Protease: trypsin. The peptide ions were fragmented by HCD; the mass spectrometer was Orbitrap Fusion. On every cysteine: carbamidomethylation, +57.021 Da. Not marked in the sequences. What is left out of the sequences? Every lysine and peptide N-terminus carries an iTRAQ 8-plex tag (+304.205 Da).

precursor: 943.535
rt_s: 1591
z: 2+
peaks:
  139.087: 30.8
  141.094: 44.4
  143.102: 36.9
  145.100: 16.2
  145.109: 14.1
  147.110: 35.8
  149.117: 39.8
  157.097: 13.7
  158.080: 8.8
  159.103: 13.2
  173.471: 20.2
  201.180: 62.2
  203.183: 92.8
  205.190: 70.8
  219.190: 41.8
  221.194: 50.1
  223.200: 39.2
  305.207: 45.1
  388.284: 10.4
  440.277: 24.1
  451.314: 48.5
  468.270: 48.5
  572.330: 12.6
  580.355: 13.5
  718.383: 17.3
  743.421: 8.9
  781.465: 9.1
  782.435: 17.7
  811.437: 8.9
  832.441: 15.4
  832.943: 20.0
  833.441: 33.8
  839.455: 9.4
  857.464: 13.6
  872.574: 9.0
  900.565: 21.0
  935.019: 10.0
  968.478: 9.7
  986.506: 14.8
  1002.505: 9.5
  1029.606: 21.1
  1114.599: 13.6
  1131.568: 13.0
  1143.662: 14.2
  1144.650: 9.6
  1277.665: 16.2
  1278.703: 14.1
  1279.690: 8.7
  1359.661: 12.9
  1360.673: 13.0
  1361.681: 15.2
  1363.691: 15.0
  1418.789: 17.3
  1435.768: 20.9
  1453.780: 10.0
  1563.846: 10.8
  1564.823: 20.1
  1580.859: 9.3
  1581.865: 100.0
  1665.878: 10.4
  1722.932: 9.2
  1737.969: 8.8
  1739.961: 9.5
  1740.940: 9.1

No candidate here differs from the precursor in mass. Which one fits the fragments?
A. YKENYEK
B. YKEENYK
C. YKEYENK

Option A: YKENYEK. How many b and y ions match? 13 for A, 9 for B and 9 for C.

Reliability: secure
Assigned peaks: 440.277 a1 | 451.314 y1 | 468.270 b1 | 572.330 b4²⁺ | 580.355 y2 | 718.383 b6²⁺ | 743.421 y3 | 839.455 y4-H2O | 857.464 y4 | 872.574 a2 | 900.565 b2 | 935.019 prec-NH3²⁺ | 968.478 y5-H2O | 986.506 y5 | 1029.606 b3 | 1143.662 b4 | 1418.789 y6 | 1435.768 b6